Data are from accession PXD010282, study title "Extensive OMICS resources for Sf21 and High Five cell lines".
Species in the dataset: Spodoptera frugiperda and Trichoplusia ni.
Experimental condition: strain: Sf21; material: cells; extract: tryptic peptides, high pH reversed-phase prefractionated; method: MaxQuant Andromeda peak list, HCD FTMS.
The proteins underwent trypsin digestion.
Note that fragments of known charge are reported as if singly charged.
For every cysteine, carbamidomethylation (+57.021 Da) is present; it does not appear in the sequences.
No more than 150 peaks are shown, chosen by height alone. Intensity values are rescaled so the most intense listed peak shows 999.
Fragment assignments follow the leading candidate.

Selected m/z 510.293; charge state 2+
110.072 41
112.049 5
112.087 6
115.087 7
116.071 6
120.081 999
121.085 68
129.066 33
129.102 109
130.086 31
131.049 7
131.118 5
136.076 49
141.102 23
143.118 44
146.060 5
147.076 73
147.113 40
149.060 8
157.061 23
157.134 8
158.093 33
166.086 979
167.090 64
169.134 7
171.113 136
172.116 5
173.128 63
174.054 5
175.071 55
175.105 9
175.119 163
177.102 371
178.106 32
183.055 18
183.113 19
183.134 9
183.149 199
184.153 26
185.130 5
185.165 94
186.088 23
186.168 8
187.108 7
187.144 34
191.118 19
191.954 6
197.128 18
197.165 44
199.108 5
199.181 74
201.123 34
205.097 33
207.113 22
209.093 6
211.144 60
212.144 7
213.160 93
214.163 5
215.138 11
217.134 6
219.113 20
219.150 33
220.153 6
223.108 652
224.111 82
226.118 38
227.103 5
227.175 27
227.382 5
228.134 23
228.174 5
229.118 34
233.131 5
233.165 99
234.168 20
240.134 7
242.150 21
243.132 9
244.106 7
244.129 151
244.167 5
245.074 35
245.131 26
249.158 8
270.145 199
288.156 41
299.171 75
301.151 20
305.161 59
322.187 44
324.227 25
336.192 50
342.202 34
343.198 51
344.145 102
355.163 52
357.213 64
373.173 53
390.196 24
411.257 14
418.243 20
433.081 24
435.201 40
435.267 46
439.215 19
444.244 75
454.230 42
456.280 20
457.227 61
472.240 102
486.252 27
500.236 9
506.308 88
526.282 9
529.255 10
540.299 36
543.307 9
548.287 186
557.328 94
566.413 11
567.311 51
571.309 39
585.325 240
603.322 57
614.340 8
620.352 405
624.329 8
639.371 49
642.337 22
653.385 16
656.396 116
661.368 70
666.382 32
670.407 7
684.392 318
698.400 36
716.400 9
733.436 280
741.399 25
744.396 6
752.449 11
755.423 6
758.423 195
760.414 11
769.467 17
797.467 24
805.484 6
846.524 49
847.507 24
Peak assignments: 120.081 [F immonium], 121.085 [F immonium isotope], 143.118 [internal IG-CO], 166.086 [y1], 167.090 [y1 isotope], 171.113 [internal IG], 172.116 [internal IG isotope], 185.165 [internal VL-CO], 186.168 [internal VL-CO isotope], 201.123 [internal EV-CO], 205.097 [y2-H2O], 213.160 [internal VL], 214.163 [internal VL isotope], 223.108 [y2], 224.111 [y2 isotope], 226.118 [b2-H2O], 227.103 [b2-NH3], 229.118 [internal EV], 244.129 [b2], 245.131 [b2 isotope], 336.192 [y3], 342.202 [internal EVL], 344.145 [internal DEV], 355.163 [b3-H2O], 373.173 [b3], 444.244 [a4], 454.230 [b4-H2O], 457.227 [internal DEVL], 472.240 [b4], 557.328 [a5], 567.311 [b5-H2O], 585.325 [b5], 656.396 [a6], 666.382 [b6-H2O], 684.392 [b6]
Proposed sequence: KDEVLVIGF
Reliability: very strong, 99%
Modifications: none; Elemental formula: C48H78N10O14; Calculated monoisotopic mass: 1018.5699 Da; Cleavages seen: 7 of 8; Specificity: one end was not made by the enzyme; Residues the ladder does not order: K1-D2